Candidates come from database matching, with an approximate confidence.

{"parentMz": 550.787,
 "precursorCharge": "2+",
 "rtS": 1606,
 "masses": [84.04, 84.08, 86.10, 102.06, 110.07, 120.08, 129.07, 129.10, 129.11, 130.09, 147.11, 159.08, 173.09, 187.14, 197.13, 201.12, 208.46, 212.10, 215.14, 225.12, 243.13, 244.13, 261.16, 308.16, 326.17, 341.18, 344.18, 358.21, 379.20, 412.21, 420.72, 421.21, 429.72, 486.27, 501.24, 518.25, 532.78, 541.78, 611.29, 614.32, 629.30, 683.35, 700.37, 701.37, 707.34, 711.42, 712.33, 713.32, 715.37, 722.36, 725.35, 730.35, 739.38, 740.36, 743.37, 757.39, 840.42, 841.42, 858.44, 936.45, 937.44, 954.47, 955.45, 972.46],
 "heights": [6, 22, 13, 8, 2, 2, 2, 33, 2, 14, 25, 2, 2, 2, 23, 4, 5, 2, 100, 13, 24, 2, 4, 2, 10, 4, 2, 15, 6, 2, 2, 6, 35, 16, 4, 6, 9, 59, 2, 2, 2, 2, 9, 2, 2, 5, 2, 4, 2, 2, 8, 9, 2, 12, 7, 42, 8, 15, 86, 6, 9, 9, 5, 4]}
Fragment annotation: y1+ (147.11); y2+ (261.16); y3+ (358.21); y6+ (700.37); y7+ (757.39); y7++ (379.20); y8+ (858.44); y8++ (429.72); y9++ (486.27); b2+ (243.13); b3+ (344.18); b6+ (614.32); b8+ (840.42); b9+ (954.47); y1-H2O+ (129.10); y1-NH3+ (130.09); y3-NH3+ (341.18); y6-NH3+ (683.35); y7-H2O+ (739.38); y7-NH3+ (740.36); y8-NH3+ (841.42); y8-NH3++ (421.21); b2-H2O+ (225.12); b3-H2O+ (326.17); b7-H2O+ (725.35); b9-H2O+ (936.45); b9-NH3+ (937.44); a1+ (102.06); a2+ (215.14); precursor-H2O++ (541.78); int. TG (159.08); int. PN (212.10); imm E-H2O (84.04); imm K-NH3 (84.08); imm L/I (86.10); imm R (129.11)
Plausible peptides:
1. ELTGGREPNK: 0.99
Mods: none; Formula: C45H77N15O17; Calculated mass: 1099.5622 Da; Explained intensity: 84%; Cleavages seen: 8 of 9; Organism: Amycolatopsis mediterranei

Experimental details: The sample comes from Amycolatopsis mediterranei S699. Cleaved with trypsin. The spectra were recorded on Q Exactive.